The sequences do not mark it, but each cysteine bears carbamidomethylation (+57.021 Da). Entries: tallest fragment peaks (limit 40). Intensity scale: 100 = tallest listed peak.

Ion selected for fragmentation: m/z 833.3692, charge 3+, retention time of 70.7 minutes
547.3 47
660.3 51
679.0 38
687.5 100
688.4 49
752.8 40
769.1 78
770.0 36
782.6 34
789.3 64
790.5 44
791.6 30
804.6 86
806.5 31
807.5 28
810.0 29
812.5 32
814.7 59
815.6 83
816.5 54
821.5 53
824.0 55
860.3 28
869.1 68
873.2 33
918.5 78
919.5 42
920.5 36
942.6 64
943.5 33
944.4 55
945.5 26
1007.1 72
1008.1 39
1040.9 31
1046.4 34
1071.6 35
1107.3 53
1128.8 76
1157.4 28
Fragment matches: 547.3 = y4, 660.3 = y5 +L, 789.3 = y6 +E, 918.5 = y7 +E, 1046.4 = y8 +Q, 687.5 = y11++ +KAQ, 769.1 = y12++ +Y, 804.6 = y13++ +A, 869.1 = y14++ +E, 942.6 = y15++ +M(ox), 1007.1 = y16++ +E, 1071.6 = y17++ +E, 1128.8 = y18++ +N, 1157.4 = y9-NH3, 860.3 = y14-H2O++ or y14-NH3++, 919.5 = y7 M+1
Call: ELNEEM(ox)EAYKAQQEELDEQR
Chance of being right: 0.99
Elemental formula: C102H160N28O43S
Explained intensity: 49%
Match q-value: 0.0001
Stretches of unproven order: E1-L2, K10-Q12, D17-R20

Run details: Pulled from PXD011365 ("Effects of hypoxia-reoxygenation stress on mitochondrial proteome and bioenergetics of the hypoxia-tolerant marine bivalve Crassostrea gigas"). The sample derives from Magallana gigas. Sample conditions: material: gill mitochondria; extract: phosphoprotein-enriched mitochondrial proteins. Proteins were digested with trypsin. Acquired with CID fragmentation. Low-resolution MS/MS; allow 0.5 m/z on fragment masses.